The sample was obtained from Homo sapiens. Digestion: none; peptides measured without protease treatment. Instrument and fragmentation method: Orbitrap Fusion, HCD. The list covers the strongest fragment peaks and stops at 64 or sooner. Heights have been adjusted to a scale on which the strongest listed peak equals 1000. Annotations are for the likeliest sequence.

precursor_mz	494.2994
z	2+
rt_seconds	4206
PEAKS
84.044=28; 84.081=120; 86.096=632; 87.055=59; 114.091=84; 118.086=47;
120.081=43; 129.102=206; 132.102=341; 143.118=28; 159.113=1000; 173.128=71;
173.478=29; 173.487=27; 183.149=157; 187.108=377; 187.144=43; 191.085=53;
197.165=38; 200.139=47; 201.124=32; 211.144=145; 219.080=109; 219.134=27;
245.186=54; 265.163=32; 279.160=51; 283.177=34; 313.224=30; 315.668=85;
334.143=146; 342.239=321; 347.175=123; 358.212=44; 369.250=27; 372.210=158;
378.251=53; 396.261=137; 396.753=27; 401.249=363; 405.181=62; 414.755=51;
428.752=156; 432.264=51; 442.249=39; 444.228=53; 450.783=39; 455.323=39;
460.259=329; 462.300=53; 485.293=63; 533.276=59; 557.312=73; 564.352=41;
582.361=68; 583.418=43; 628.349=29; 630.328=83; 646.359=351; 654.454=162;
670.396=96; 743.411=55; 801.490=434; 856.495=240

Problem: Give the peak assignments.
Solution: 132.102 is y1 +L; 245.186 is y2 +L; 342.239 is y3 +P; 455.323 is y4 +I; 583.418 is y5 +K; 654.454 is y6 +A; 801.490 is y7 +M[Oxidation]; 401.249 is y7(2+); 450.783 is y8(2+) +V; 187.108 is b2 +SV; 334.143 is b3 +M[Oxidation]; 405.181 is b4 +A; 533.276 is b5 +K; 646.359 is b6 +I; 743.411 is b7 +P; 372.210 is b7(2+); 856.495 is b8 +L; 428.752 is b8(2+); 114.091 is y1-H2O; 369.250 is y7-CH4SO(2+); 582.361 is b6-CH4SO; 628.349 is b6-H2O; 159.113 is a2; 462.300 is parent-CH4SO(2+); 485.293 is parent-H2O(2+); 183.149 is int IP-CO; 191.085 is int M[Oxidation]A-CO; 200.139 is int AK; 211.144 is int IP; 219.080 is int M[Oxidation]A; 313.224 is int AKI; 347.175 is int M[Oxidation]AK; 460.259 is int M[Oxidation]AKI; 84.081 is imm(K-NH3); 86.096 is imm(L/I)

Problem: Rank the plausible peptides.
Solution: SVM[Oxidation]AKIPLL 99%

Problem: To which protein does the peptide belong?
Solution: RB1-inducible coiled-coil protein 1 (RB1CC1, Q8TDY2), residues 197 to 205.

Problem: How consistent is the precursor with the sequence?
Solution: Calculated m/z: 494.2990; error: +0.8 ppm.

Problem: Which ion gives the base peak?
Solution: Identity of m/z 159.113: a2 - the first 2 residues (SV), charge 1+, minus CO.

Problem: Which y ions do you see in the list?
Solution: y1, y2, y3, y4, y5, y6, y7 and y8.